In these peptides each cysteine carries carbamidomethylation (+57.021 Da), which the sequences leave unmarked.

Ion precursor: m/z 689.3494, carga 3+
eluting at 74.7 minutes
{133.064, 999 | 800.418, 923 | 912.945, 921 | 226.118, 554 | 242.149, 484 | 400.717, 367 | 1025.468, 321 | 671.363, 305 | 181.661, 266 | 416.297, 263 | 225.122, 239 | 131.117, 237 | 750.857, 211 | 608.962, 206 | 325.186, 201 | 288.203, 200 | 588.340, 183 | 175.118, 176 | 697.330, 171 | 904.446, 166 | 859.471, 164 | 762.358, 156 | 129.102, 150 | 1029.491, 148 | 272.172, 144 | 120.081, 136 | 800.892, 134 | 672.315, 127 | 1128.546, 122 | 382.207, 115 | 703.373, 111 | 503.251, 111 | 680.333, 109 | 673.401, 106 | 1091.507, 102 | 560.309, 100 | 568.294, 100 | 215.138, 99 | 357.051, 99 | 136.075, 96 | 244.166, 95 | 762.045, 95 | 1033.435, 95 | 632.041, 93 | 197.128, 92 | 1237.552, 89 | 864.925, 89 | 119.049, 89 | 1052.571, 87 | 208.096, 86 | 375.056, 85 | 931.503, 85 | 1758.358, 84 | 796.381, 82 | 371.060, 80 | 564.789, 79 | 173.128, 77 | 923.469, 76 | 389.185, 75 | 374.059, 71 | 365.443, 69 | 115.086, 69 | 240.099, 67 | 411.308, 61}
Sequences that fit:
- LQPQVGWEVNDPDGDLRK (confidence 0.90)
Bonds covered: 8 of 17
Protein match: Catalase-peroxidase (katG, P9WIE5)
Location: 499-516
Organism: Mycobacterium tuberculosis
Neutral mass: 2065.026 Da
Fragment annotation:
m/z 129.102: y1-H2O
m/z 225.122: b2-NH3
m/z 242.149: b2
m/z 325.186: PQV internal
m/z 382.207: PQVG internal
m/z 400.717: y7++
m/z 416.297: y3
m/z 564.789: y10++
m/z 588.340: y5
m/z 608.962: y16+++
m/z 697.330: PQVGWE internal
m/z 703.373: y6
m/z 750.857: y13++
m/z 800.418: y7
m/z 904.446: y16-NH3++
m/z 912.945: y16++
m/z 1029.491: y9
m/z 1128.546: y10

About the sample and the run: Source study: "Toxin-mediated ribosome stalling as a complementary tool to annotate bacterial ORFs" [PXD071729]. The sample analysed here came from Mycobacterium tuberculosis H37Rv. Enzyme used for proteolysis: trypsin. Source instrument: Orbitrap Eclipse.